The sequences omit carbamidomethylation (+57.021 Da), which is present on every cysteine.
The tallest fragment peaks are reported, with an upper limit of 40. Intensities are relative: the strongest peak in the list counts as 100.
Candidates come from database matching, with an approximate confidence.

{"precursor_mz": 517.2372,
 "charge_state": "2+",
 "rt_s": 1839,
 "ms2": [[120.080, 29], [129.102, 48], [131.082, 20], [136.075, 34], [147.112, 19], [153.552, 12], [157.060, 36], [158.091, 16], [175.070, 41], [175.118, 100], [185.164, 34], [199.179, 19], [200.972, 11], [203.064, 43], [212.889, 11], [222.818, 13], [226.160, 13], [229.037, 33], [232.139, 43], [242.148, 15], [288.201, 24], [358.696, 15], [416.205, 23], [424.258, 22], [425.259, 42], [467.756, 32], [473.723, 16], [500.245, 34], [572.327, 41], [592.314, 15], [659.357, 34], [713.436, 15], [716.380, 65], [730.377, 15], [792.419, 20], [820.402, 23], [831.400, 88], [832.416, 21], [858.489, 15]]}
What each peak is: imm. F = 120.080, y1-NH3+ = 158.091, a2+ = 175.070, y1+ = 175.118, b2+ = 203.064, y2+ = 288.201, y6++ = 358.696, y7++ = 416.205, y3+ = 425.259, y8++ = 473.723, y4+ = 572.327, y5+ = 659.357, y6+ = 716.380, y7+ = 831.400
What it could be:
* SDDGSFHIR: 99%
Molecular formula: C43H64N14O16
Monoisotopic mass: 1032.4625 Da
Error: -2.5 ppm
Intensity explained: 50%
Cleavages seen: 8 of 8
Protein's organism: Homo sapiens
Neutral mass: 1032.460 Da
Stretches of unproven order: none

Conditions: The analysed material came from Homo sapiens. Sample details: material: frontal cortex; clinical group: Alzheimer's disease. Enzyme used for proteolysis: trypsin. For these measurements the instrument was Orbitrap Eclipse and fragmentation was done by HCD.